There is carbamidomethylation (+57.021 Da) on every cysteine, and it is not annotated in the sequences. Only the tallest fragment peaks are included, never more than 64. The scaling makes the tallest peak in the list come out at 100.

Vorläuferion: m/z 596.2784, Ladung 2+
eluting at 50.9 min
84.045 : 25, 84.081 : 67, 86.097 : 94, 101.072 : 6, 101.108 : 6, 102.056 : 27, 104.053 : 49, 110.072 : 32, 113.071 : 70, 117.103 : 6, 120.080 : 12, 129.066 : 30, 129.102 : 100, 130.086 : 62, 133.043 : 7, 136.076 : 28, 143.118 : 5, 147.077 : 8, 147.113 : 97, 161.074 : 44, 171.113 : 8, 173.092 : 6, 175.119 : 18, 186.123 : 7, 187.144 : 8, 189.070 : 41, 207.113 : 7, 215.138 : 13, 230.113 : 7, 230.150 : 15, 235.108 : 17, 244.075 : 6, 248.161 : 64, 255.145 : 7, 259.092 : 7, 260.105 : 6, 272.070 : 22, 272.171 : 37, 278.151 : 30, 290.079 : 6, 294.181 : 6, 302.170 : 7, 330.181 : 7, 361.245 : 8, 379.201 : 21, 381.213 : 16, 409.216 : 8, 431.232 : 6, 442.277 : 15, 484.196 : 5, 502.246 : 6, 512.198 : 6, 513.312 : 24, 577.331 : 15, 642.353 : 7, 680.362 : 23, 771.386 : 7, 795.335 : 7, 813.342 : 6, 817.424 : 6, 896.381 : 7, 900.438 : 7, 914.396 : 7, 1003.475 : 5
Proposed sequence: GMADHSTITMK
Confidence: 99%
Theoretical neutral mass: 1190.5424 Da
Backbone bonds with an ion: 7 of 10
Residues whose order the peaks leave open: G1-M2, S6-I8
Identified fragments:
84.081: imm K-NH3
86.097: imm L/I
101.108: imm K
104.053: imm M
110.072: imm H
129.102: y1-H2O
130.086: y1-NH3
147.113: y1
161.074: a2
187.144: internal-TI-CO
189.070: b2
215.138: internal-TI
260.105: b3
278.151: y2
302.170: internal-STI
379.201: y3
409.216: y7²⁺
484.196: a5
502.246: y9²⁺
512.198: b5
680.362: y6
795.335: b8-H2O
813.342: b8
817.424: y7
896.381: b9-H2O
914.396: b9
1003.475: y9

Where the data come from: Sample species: Glycine max. Sample conditions: material: leaf; setting: growth chamber, vermiculite; time: 28 days after planting. Digest: trypsin. These spectra were measured on Q Exactive HF.